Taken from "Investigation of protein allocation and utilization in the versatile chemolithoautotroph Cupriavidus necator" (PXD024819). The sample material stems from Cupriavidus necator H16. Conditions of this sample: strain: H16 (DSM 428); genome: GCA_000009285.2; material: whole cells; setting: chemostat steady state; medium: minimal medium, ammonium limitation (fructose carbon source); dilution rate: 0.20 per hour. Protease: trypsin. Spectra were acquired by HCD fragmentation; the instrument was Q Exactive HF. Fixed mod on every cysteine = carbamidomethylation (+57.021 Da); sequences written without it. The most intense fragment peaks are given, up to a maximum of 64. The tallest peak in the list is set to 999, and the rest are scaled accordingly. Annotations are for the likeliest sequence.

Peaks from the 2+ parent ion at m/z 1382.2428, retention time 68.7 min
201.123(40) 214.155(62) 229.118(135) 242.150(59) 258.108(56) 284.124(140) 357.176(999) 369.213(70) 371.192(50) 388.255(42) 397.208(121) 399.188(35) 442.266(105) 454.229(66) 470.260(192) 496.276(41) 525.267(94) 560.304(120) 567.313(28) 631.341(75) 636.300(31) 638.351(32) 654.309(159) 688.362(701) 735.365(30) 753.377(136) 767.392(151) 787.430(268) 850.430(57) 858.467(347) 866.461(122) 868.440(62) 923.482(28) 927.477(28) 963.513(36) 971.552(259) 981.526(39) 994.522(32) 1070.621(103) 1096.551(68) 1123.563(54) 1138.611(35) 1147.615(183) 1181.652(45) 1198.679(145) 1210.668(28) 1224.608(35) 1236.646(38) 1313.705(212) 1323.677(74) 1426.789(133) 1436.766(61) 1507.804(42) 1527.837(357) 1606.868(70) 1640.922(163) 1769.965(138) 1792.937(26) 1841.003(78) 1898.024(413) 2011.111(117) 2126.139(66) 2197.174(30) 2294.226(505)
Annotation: 388.26 y3 +QIK, 560.30 y5 +GD, 631.34 y6 +A, 688.36 y7 +G, 787.43 y8 +V, 858.47 y9 +A, 971.55 y10 +L, 1070.62 y11 +V, 1198.68 y12 +Q, 1313.71 y13 +D, 1426.79 y14 +L, 1527.84 y15 +T, 1640.92 y16 +I, 1769.97 y17 +E, 1841.00 y18 +A, 1898.02 y19 +G, 2011.11 y20 +I, 2126.14 y21 +D, 2197.17 y22 +A, 2294.23 y23 +P, 1147.62 y23++, 229.12 b2 +VE, 357.18 b3 +Q, 470.26 b4 +I, 567.31 b5 +P, 638.35 b6 +A, 753.38 b7 +D, 866.46 b8 +I, 923.48 b9 +G, 994.52 b10 +A, 1123.56 b11 +E, 1236.65 b12 +I, 1792.94 b17, 1181.65 y12-NH3, 1138.61 y23-H2O++, 735.37 b7-H2O, 201.12 a2, 442.27 a4, 214.16 internal QI-CO, 242.15 internal QI, 258.11 internal EQ, 284.12 internal PAD, 371.19 internal EQI, 397.21 internal IPAD, 454.23 internal PADIG, 525.27 internal PADIGA
Putative IDs:
* VEQIPADIGAEITLDQVLAVGAGDQIK (prob. 99%)
Backbone bonds with an ion: 22 of 26
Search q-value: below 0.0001
Species: Cupriavidus necator